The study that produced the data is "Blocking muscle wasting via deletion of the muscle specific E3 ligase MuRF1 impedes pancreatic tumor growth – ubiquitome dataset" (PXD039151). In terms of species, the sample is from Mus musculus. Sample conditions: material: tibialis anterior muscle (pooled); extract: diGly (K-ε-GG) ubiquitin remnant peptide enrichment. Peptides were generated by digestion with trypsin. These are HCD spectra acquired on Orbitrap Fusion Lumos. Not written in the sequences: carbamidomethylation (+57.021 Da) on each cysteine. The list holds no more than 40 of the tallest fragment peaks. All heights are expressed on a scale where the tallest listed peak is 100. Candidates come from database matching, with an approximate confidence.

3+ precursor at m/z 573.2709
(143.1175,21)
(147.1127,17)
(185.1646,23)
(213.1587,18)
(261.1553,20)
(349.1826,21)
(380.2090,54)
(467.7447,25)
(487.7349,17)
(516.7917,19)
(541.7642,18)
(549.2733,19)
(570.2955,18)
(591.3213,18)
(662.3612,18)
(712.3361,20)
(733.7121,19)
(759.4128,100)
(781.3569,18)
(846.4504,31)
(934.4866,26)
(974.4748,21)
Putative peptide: KSM(+15.99)SVYCSPAK(+114.04)SSR [0.99]
PTMs: oxidation on M3 and a diglycine remnant of ubiquitin on K11
Elemental formula: C69H116N22O25S2
Explained intensity: 50%
Taxon: Mus musculus
Measured neutral mass: 1716.791 Da
Stretches of unproven order: K1-V5, S12-R14
Fragment annotation: y6 (759.4128) | y6(2+) (380.2090) | y7 (846.4504) | y3 (349.1826) | b6 (712.3361) | b5 (549.2733) | y5 (662.3612) | y4 (591.3213)